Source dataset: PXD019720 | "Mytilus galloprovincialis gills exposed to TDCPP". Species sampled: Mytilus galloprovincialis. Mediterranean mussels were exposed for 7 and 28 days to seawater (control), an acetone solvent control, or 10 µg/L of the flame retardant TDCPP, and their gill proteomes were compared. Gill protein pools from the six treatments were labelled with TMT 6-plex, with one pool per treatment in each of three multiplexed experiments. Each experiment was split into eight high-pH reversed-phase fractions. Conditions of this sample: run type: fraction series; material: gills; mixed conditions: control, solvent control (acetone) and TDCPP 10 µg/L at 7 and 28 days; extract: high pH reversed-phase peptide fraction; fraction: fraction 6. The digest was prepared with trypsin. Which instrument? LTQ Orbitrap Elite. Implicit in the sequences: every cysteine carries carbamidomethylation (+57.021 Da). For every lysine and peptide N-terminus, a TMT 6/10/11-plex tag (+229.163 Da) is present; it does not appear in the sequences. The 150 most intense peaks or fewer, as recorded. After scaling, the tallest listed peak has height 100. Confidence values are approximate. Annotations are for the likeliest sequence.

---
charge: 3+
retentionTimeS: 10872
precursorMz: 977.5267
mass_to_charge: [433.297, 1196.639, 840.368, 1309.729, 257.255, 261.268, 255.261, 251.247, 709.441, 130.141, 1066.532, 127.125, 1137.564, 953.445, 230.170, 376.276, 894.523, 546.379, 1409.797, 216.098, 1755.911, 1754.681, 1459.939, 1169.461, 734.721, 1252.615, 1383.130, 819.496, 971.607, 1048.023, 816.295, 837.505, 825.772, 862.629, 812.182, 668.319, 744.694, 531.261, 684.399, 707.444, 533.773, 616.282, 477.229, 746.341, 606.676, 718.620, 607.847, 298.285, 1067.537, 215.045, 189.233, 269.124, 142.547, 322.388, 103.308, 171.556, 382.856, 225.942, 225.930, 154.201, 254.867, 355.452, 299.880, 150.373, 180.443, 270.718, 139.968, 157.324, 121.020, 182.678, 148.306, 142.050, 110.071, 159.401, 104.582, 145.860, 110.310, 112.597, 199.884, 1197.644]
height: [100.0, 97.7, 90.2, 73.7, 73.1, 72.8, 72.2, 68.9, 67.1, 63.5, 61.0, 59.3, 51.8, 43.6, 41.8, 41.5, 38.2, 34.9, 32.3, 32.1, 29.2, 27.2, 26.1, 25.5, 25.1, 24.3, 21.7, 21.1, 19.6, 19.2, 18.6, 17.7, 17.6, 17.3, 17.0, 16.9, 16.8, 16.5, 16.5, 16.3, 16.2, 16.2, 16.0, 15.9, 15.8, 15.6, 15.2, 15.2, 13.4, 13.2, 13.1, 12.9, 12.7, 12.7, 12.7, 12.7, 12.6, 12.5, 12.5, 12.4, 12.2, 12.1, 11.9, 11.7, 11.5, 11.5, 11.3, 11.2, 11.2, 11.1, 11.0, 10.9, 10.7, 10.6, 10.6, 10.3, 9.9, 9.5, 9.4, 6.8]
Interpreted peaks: 376.276 y1 +K, 433.297 y2 +G, 546.379 y3 +L, 709.441 y4 +Y, 837.505 y5 +Q, 894.523 y6 +G, 1196.639 y9 +SNT, 1309.729 y10 +I, 531.261 b3 +DAD, 668.319 b4 +H, 840.368 b6 +GD, 953.445 b7 +I, 477.229 b7²⁺, 1066.532 b8 +L, 533.773 b8²⁺, 1137.564 b9 +A, 216.098 internal-NT, 110.071 imm. H, 230.170 intact tag, 127.125 reporter ion, 130.141 reporter ion, 1067.537 b8+i, 1197.644 y9+i
Match: DADHGDILANTAVVISNTGQYLGK (prob. 99%)
PTMs: only the fixed ones | Molecular formula: C122[13C]8H210N32[15N]2O42 | Calculated monoisotopic mass: 2929.5551 Da | Mass error: +1.1 ppm | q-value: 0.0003 | From protein: Beta-ureidopropionase (MGAL_10B078571, A0A8B6BRQ2) | Taxon: Mytilus galloprovincialis | Measured neutral mass: 2929.558 Da | Residues whose order the peaks leave open: D1-D3, G5-D6, N10-V14, S16-T18